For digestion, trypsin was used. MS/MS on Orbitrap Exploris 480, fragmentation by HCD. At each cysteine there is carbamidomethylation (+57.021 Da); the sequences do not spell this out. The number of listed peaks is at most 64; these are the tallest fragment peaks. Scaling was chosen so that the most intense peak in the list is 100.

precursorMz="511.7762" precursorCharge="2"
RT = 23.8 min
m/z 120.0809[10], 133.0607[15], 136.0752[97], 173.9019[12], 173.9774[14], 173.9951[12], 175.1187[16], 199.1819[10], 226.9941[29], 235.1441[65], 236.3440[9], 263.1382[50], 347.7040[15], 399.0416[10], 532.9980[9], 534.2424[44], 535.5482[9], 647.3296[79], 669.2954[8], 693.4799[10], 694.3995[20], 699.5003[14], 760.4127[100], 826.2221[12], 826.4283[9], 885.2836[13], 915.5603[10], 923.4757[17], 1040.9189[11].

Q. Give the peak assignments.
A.
175.1187  y1 +R
534.2424  y4 +QAC
647.3296  y5 +I
760.4127  y6 +I
923.4757  y7 +Y
263.1382  b2 +VY
235.1441  a2
136.0752  imm Y

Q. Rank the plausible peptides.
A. VYIIQACR
ID confidence: 0.99
Runners-up: none found

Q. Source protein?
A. Caspase-14 (CASP14, P31944), residues 126 to 133.

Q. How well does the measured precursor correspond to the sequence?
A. The error is 0.0 ppm, given a calculated m/z of 511.7762.

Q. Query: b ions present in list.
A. b2.

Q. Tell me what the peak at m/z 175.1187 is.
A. m/z 175.1187 = y1; the last residue (R), charge 1+.